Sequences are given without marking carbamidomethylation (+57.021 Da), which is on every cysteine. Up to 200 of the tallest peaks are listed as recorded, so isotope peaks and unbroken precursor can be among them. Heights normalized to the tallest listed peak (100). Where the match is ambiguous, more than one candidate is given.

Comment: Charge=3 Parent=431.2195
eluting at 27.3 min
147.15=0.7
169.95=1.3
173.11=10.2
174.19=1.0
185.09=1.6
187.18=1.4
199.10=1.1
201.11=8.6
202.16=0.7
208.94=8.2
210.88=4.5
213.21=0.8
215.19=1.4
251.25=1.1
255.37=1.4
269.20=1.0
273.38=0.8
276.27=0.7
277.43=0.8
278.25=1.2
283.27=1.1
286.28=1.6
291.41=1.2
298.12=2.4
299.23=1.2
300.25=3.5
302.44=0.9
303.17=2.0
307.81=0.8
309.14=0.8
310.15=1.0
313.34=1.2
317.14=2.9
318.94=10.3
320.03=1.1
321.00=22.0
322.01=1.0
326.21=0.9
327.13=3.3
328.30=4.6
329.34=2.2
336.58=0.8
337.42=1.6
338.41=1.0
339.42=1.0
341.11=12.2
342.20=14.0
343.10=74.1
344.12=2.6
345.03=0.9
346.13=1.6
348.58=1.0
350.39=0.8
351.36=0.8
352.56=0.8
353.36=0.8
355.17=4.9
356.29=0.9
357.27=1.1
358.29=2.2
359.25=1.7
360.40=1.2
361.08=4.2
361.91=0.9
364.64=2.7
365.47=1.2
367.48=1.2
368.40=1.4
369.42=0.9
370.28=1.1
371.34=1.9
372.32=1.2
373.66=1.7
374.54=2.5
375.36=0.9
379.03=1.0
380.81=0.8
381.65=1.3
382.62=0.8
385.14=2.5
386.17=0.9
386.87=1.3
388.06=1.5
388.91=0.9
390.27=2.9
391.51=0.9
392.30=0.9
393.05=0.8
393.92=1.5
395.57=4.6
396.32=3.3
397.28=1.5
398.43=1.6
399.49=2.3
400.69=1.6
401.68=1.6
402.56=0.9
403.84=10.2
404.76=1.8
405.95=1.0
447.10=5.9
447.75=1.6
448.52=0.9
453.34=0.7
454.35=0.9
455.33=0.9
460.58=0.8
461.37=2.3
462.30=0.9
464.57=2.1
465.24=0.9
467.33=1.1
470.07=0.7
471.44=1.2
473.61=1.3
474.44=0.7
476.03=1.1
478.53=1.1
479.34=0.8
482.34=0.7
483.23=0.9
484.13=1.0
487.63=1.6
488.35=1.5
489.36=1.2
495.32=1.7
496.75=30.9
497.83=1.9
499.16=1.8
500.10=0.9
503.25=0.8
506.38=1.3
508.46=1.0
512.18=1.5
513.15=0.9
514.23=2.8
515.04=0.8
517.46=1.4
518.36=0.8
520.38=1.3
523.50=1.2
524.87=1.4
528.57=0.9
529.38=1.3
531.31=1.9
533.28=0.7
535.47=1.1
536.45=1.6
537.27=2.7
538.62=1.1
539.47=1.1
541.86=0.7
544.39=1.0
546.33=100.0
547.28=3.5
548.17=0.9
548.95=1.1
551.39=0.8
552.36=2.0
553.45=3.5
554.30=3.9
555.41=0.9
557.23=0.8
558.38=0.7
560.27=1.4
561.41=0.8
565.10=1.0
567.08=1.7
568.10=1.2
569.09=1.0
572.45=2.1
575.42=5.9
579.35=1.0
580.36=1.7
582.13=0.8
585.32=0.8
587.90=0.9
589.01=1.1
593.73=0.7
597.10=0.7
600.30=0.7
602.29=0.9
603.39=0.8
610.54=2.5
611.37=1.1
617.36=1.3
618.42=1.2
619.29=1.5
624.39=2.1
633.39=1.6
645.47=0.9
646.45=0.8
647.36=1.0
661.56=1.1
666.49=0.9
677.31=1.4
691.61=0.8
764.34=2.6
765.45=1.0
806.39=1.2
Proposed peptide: SLVVSPHEDM[Oxidation]R[Label:13C(6)]
ID confidence: secure, 99%
Alternative assignments: n/a
Mods: oxidation on M10 and a heavy SILAC label on R11; Calculated mass: 1290.6334 Da; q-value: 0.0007; Protein: Serine/threonine-protein kinase mTOR (MTOR, P42345); Residues: 1641-1651
Peak labels:
a2 173.11
b2 201.11
b3 300.25
y2 328.30
y5(2+) 355.17
b4 399.49
y6(2+) 403.84
y8(2+) 496.75
y9(2+) 546.33
y4-18 554.30
y4-18 M+1 555.41
y4 572.45

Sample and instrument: Organism(s): Homo sapiens. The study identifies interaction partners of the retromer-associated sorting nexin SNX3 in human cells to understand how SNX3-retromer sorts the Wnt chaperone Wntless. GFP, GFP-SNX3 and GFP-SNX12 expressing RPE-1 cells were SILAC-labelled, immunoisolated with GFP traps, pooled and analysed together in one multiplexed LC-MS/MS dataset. SILAC-labelled (light/medium/heavy) RPE-1 cells lysed in NP40 buffer; GFP nanotrap immunoisolation; pooled beads eluted in LDS buffer; SDS-PAGE separation; LC-MS/MS on LTQ Orbitrap Velos. Experimental condition: strain: RPE-1; material: cell lysate; extract: GFP nanotrap immunoprecipitation; silac channels: GFP (light), GFP-SNX3 (medium), GFP-SNX12 (heavy). Digestion was done with trypsin. The instrument was LTQ Orbitrap Velos, and the fragmentation method was CID. The fragment scans are low resolution (about ±0.5 m/z).